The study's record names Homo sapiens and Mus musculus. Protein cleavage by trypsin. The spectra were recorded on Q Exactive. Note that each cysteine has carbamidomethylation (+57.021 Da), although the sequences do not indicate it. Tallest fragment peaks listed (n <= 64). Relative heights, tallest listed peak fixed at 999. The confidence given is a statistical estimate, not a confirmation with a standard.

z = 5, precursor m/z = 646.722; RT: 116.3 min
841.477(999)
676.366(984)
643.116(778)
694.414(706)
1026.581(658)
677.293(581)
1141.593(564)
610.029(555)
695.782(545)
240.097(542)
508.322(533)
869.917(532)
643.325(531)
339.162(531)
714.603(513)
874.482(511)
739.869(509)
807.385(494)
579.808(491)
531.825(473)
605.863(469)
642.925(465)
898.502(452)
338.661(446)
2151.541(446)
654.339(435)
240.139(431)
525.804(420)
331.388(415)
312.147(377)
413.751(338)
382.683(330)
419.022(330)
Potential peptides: unidentified